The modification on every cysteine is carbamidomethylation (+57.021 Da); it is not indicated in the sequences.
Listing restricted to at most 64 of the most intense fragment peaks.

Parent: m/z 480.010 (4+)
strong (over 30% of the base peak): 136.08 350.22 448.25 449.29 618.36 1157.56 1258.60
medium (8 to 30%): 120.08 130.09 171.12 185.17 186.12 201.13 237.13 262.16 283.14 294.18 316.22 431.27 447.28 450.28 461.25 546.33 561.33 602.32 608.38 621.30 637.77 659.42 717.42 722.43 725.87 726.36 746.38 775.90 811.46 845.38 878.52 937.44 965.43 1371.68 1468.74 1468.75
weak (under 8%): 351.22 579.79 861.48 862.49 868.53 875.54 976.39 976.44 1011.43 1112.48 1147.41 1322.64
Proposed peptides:
  IVHVPLTSERETFNFK (confidence 0.90)
Modified residues: none
Molecular formula: C88H137N23O25
Calculated monoisotopic mass: 1916.0156 Da
Matched intensity: 39%
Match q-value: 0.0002
Order not fixed by the main ion series: I1-H3, S8-N14, F15-K16
Peak annotations: {"y2": 294.18, "y9": 1157.56, "y10": 1258.60, "y11": 1371.68, "y12": 1468.74, "b3": 350.22, "b4": 449.29, "b6": 659.42, "y1-NH3": 130.09, "y12-H2O++": 725.87, "y12-NH3++": 726.36, "y13-NH3++": 775.90, "a2": 185.17, "int. VH": 237.13, "immonium F": 120.08}

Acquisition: The sample: organism: Schwanniomyces etchellsii; strain: CECT 11406; material: yeast cells. Proteolysis was carried out with trypsin. MS/MS acquired on TripleTOF 6600+.